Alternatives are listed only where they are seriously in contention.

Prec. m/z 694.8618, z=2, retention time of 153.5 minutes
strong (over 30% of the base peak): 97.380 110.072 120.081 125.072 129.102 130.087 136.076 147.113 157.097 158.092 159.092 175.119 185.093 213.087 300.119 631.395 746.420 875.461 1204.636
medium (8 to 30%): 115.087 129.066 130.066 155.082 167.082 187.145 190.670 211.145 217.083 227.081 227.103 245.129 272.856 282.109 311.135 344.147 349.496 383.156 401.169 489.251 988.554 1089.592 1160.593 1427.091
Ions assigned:
157.10: a2
158.09: y1-NH3
167.08: b2-H2O
175.12: y1
185.09: b2
282.11: b3-H2O
300.12: b3
344.15: int(EDV)
383.16: b4-H2O
401.17: b4
631.40: y5
746.42: y6
875.46: y7
988.55: y8
1089.59: y9
1204.64: y10
Plausible peptides:
1) SPDTLEDVLMLR - 0.99
Molecular formula: C59H101N15O21S | Calculated mass: 1387.7017 Da | Precursor error: +5.3 ppm | Bond coverage: 7 of 11 | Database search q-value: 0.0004 | From protein: Dynein axonemal heavy chain 7 (CHLRE_05g244250v5, A0A2K3DSC5) | Residues: 1799-1810 | Species: Chlamydomonas reinhardtii | Observed mass: 1387.709 Da | Stretches of unproven order: S1-P2, V8-L11

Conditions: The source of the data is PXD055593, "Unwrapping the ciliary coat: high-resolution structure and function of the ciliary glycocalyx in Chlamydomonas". The material is from Chlamydomonas reinhardtii. Conditions of this sample: strain: M32; genotype: wild type; material: isolated cilia. The sample was digested using trypsin. The fragmentation method was HCD, and the measurements were made on Q Exactive HF.